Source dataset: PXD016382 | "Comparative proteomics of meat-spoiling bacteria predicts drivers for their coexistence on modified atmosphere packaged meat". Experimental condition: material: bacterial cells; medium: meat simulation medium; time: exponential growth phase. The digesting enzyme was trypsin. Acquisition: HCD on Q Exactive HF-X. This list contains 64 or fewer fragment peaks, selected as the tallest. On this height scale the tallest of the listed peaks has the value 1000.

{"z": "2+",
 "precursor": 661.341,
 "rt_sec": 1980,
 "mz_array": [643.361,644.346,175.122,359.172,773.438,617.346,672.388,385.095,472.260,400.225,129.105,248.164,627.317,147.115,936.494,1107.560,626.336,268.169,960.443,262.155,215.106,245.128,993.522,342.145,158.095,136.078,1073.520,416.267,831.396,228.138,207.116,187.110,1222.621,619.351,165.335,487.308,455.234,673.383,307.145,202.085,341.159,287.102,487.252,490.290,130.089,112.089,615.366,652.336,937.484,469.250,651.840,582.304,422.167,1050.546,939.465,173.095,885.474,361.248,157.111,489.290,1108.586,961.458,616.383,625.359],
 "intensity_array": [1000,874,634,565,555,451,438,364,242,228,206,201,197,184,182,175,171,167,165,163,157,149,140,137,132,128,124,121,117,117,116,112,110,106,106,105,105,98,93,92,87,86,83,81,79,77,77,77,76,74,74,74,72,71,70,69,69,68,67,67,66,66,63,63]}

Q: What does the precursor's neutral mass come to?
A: Taking the proton mass 1.00728 off the m/z and then multiplying by 2 gives 1320.667 Da.

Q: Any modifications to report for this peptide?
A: No modifications to list.

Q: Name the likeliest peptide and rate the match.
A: VDGGGYTGQAGAIR
Confidence in the match: almost certain

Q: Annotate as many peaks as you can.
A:
175.122,y1
416.267,y4
487.308,y5
615.366,y6
672.388,y7
773.438,y8
936.494,y9
993.522,y10
1050.546,y11
1107.560,y12
215.106,b2
157.111,y1-H2O
158.095,y1-NH3
187.110,a2
652.336,prec-H2O^2
287.102,internal DGGG
112.089,imm. R-NH3
136.078,imm. Y

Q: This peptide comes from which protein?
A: Small ribosomal subunit protein uS9 (rpsI, A0A1D2KUU8, Brochothrix thermosphacta), residues 67 to 80.

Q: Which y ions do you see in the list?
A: y1, y4, y5, y6, y7, y8, y9, y10, y11 and y12.